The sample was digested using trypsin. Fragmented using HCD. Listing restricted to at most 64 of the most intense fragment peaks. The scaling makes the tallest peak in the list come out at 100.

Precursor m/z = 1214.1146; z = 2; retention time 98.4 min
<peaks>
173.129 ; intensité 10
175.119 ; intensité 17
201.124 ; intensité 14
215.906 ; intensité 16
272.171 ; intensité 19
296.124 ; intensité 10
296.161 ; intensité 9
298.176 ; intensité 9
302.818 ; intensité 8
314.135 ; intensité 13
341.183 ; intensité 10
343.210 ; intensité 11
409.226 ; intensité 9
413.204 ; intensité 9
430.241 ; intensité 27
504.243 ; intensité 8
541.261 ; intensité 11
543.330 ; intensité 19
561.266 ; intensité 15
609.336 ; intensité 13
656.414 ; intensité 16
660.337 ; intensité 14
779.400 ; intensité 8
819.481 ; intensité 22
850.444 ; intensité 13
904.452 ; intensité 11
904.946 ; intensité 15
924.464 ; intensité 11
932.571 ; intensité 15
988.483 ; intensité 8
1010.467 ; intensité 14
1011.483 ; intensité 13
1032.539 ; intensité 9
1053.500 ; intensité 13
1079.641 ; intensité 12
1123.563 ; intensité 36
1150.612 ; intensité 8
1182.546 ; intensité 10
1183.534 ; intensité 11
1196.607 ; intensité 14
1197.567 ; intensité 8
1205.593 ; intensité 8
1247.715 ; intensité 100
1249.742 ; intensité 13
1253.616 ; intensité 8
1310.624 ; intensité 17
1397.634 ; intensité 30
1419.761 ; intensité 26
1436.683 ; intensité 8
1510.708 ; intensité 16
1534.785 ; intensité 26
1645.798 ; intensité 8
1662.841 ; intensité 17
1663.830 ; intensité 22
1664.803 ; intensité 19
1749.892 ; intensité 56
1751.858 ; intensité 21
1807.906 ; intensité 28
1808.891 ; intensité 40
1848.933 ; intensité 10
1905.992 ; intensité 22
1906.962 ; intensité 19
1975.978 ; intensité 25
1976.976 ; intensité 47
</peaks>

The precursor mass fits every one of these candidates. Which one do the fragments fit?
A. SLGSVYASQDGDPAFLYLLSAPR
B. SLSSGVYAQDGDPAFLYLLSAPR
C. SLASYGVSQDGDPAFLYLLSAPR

SLASYGVSQDGDPAFLYLLSAPR, listed as C.

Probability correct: 99%
Assignments: 173.129 (a2) | 175.119 (y1) | 201.124 (b2) | 272.171 (y2) | 341.183 (b4-H2O) | 343.210 (y3) | 430.241 (y4) | 504.243 (b5-H2O) | 543.330 (y5) | 561.266 (b6-H2O) | 656.414 (y6) | 660.337 (b7-H2O) | 819.481 (y7) | 932.571 (y8) | 1079.641 (y9) | 1205.593 (p-NH3 2+) | 1247.715 (y11) | 1419.761 (y13) | 1534.785 (y14) | 1645.798 (y15-NH3) | 1662.841 (y15) | 1663.830 (y15 M+1) | 1749.892 (y16) | 1848.933 (y17) | 1905.992 (y18)
Looks chimeric with: GHALGETLAC[+57.0215]LPSEVQPAPSLLSQEEWESLFSR [z=3] - 609.336 (y5) | 850.444 (b9) | 924.464 (y7) | 1053.500 (y8) | 1123.563 (b11) | 1182.546 (y9) | 1397.634 (y11) | 1436.683 (b14) | 1975.978 (y17)